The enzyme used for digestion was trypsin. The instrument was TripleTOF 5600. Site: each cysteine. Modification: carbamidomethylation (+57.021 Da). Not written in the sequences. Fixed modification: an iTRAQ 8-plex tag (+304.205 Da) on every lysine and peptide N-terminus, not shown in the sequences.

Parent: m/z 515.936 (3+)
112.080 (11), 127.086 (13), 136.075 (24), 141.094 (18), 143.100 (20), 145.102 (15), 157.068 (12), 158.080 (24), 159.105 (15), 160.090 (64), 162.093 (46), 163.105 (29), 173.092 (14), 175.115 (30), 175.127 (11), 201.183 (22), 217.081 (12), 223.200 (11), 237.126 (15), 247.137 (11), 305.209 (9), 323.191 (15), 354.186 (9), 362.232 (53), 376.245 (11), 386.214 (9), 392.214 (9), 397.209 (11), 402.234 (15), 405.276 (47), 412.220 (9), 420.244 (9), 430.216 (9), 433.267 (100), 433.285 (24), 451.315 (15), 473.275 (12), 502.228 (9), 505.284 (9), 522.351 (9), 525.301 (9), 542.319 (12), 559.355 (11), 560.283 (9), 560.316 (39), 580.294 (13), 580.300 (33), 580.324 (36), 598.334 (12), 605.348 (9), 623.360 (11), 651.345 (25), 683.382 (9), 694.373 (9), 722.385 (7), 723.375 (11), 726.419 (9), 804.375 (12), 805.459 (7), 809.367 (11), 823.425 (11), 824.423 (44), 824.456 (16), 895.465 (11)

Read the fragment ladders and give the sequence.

From precursor m/z 515.936 and charge 3+, the neutral mass comes to 1544.786 Da.

y-ion series, C-terminus onward, starting at 19.018 (water plus a proton):
y ion 473.275: +454.257 = an unassigned stretch
y ion 560.316: +87.041 = S
y ion 723.375: +163.059 = Y
y ion 824.423: +101.048 = T
y ion 895.465: +71.042 = A
Remainder from the last y ion to MH+: 650.33 = a gap that could be C(+57.02) + W, after taking off the terminal +304.21

The b-ion series, read from the N-terminus, with a start of 1.007 (one proton):
b1 362.232: +361.225 = G with the terminal +304.21
b2 433.267: +71.035 = A
b3 580.300: +147.033 = M(+15.99)
b4 651.345: +71.045 = A
b5 722.385: +71.040 = A
b6 823.425: +101.040 = T

Result: GAM[Oxidation]AATYS<454.257>, incomplete where a mass is shown.

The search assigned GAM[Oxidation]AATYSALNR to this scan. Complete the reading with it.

The gap of 454.257 is ALNR, calculated 454.265.
The whole peptide comes to 1544.792 Da, against 1544.786 measured.

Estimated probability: 99%
Interpreted peaks:
136.075: Imm-Y
305.209: intact tag
362.232: b1
405.276: a2
433.267: b2
473.275: y4
560.316: y5
580.300: b3
651.345: b4
722.385: b5
723.375: y6
823.425: b6
824.423: y7
895.465: y8